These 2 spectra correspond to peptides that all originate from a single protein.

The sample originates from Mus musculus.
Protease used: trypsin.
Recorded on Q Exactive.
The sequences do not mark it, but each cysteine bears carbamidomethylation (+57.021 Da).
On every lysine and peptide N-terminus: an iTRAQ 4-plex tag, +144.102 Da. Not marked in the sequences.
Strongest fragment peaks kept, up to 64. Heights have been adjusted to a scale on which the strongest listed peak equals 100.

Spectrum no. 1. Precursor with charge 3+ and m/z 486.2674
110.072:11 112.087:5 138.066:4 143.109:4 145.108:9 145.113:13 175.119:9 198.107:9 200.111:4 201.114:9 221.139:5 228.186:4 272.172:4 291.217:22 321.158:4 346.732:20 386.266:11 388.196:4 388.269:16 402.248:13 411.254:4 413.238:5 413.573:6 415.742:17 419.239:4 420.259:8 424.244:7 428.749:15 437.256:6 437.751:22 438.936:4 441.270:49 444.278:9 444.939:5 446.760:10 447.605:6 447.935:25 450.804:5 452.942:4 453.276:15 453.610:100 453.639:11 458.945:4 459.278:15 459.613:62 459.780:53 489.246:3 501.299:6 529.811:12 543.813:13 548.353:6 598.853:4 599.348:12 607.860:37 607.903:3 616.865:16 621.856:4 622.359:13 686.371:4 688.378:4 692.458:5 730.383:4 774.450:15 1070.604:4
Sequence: RGT[Phospho]PEKEK
Probability: 0.99
Next best: none
Fragment ions: 112.087 Imm-R-NH3, 145.108 intact tag, 221.139 b3-H3PO4++, 291.217 y1+, 346.732 y3++, 402.248 y2-H2O+, 411.254 y4++, 420.259 y2+, 441.270 b3-H3PO4+, 453.610 prec-H3PO4+++, 459.780 y5++, 501.299 y6-H3PO4++, 529.811 y7-H3PO4++, 692.458 y3+

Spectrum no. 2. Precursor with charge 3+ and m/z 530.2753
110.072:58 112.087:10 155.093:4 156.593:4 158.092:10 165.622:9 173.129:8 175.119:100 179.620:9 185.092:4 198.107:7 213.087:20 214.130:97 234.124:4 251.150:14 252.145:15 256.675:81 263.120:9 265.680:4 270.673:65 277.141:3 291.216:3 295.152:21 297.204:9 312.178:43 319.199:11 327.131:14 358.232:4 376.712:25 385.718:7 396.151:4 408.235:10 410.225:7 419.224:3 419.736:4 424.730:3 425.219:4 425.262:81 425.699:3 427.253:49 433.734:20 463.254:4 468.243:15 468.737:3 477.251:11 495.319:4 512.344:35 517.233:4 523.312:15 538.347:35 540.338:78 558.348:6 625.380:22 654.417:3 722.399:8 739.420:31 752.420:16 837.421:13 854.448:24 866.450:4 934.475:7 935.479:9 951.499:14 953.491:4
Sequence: RGS[Phospho]LPDNSILHR
Probability: 0.99
Next best: none
Fragment ions: 110.072 Imm-H, 112.087 Imm-R-NH3, 156.593 y2++, 158.092 y1-NH3+, 175.119 y1+, 179.620 b2++, 185.092 int PD-CO, 213.087 int PD, 214.130 b3-H3PO4++, 251.150 int LH, 263.120 b3++, 270.673 b4-H3PO4++, 295.152 y2-NH3+, 312.178 y2+, 319.199 b5-H3PO4++, 327.131 int PDN, 358.232 b2+, 376.712 b6-H3PO4++, 408.235 y3-NH3+, 425.262 y3+, 425.699 b6++, 427.253 b3-H3PO4+, 433.734 b7-H3PO4++, 477.251 b8-H3PO4++, 517.233 b8-H2O++, 538.347 y4+, 540.338 b4-H3PO4+, 625.380 y5+, 722.399 y6-NH3+, 739.420 y6+, 752.420 b6-H3PO4+, 837.421 y7-NH3+, 854.448 y7+, 934.475 y8-NH3+, 951.499 y8+, 953.491 b8-H3PO4+

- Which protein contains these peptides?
  Sorbin and SH3 domain-containing protein 2 (Sorbs2, Q3UTJ2).

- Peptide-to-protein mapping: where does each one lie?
  RGSLPDNSILHR (827-838), RGTPEKEK (938-945).

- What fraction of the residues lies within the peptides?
  Coverage by residue: 20 of 1180 (2%).